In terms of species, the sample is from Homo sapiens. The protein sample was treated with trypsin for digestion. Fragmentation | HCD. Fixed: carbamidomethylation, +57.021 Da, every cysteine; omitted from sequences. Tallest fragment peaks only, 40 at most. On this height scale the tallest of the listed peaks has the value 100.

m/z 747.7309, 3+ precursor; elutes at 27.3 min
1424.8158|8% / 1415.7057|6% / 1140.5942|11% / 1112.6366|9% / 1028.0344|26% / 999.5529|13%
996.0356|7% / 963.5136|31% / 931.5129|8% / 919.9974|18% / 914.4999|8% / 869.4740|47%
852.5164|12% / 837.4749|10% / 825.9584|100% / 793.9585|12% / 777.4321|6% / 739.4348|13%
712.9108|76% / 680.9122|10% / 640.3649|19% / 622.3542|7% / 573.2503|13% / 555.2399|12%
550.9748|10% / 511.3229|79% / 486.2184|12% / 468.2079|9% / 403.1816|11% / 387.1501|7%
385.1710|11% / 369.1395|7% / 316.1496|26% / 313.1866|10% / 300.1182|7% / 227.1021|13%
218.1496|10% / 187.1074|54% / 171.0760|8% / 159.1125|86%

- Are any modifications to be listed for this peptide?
  Yep: oxidation on M13.

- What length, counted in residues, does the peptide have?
  21 residues in total.

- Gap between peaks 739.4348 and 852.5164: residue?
  The residue mass of leucine or isoleucine (L/I) is 113.0841, which matches the gap of 113.0816.

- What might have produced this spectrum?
  SVESTSPEPSKIM[+15.9949]LVEPPVAK (very high)

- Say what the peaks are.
  218.1496 y_2 +AK, 159.1125 y_3(2+) +V, 511.3229 y_5 +PP, 640.3649 y_6 +E, 739.4348 y_7 +V, 852.5164 y_8 +L, 999.5529 y_9 +M[+15.9949], 1112.6366 y_10 +I, 1424.8158 y_13 +PSK, 712.9108 y_13(2+), 777.4321 y_14(2+) +E, 825.9584 y_15(2+) +P, 869.4740 y_16(2+) +S, 919.9974 y_17(2+) +T, 963.5136 y_18(2+) +S, 1028.0344 y_19(2+) +E, 187.1074 b_2 +SV, 316.1496 b_3 +E, 403.1816 b_4 +S, 622.3542 y_6-18, 680.9122 y_13-64(2+), 793.9585 y_15-64(2+), 837.4749 y_16-64(2+), 931.5129 y_18-64(2+), 996.0356 y_19-64(2+), 385.1710 b_4-18, 486.2184 b_5-18, 573.2503 b_6-18, 227.1021 int PE, 313.1866 int PSK

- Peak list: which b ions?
  b2, b3 and b4.